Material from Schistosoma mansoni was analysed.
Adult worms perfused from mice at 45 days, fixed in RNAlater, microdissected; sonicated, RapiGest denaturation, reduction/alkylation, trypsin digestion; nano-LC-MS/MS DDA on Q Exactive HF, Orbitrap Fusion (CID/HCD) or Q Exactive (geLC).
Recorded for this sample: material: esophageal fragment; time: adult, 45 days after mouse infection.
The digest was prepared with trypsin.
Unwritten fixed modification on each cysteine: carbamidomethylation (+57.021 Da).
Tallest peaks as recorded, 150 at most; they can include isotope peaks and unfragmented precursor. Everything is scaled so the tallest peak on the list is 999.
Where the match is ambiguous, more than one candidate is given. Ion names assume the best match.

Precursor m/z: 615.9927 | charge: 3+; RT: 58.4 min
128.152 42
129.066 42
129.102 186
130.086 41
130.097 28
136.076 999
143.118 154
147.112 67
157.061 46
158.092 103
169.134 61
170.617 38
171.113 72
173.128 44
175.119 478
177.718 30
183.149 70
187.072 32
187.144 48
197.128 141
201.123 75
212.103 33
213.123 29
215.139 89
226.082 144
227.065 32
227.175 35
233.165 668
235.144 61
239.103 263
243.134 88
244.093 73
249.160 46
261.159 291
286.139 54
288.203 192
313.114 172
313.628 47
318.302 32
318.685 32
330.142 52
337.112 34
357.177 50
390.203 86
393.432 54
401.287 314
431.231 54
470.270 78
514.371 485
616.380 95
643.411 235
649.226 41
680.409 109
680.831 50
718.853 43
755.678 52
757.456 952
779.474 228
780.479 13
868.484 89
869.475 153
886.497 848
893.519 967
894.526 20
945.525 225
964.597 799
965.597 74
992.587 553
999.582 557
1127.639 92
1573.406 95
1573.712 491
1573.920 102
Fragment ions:
y(1) +R: 175.119
y(2) +L: 288.203
y(3) +I: 401.287
y(4) +I: 514.371
y(5) +E: 643.411
y(6) +N: 757.456
y(7) +E: 886.497
y(8) +L: 999.582
y(9) +Q: 1127.639
b(2) +FI: 261.159
b(3) +E: 390.203
y(1)-NH3: 158.092
y(7)-H2O: 868.484
y(7)-NH3: 869.475
a(2): 233.165
IE-CO internal: 215.139
EN-H2O internal: 226.082
II internal: 227.175
IE internal: 243.134
EN internal: 244.093
SNQ internal: 330.142
LEN internal: 357.177
Candidates, best first: {"FIESNQQLENEIILR": "99%"}
Mods: none
Calculated mass: 1844.9632 Da
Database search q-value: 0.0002
From protein: Laminin subunit alpha-1 (A0A5K4FDV5)
Observed mass: 1844.956 Da